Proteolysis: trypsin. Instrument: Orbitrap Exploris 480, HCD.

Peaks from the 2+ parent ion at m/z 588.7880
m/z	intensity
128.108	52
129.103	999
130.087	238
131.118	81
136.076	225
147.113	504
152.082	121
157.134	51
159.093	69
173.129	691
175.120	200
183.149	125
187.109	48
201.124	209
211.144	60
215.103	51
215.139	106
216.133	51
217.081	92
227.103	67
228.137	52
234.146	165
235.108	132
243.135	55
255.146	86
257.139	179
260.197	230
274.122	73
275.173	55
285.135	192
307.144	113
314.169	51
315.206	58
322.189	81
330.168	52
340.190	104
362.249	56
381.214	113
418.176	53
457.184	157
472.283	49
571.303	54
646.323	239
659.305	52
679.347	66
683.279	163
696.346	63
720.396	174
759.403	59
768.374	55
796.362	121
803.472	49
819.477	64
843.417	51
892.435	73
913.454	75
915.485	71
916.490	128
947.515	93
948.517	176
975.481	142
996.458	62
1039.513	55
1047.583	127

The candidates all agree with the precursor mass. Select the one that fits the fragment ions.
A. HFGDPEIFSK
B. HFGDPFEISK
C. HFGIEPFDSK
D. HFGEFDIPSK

A fits best. Matches among the b and y ions: 10 for A, 7 for B, 5 for C and 5 for D.

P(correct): 0.99
Marked peaks: y1-H2O 129.103, y1-NH3 130.087, y1 147.113, y2-H2O 216.133, y2 234.146, a2 257.139, b2 285.135, int PEI 340.190, y3 381.214, b4 457.184, b6 683.279, y6 720.396, a7 768.374, b7 796.362, y8 892.435, y9 1039.513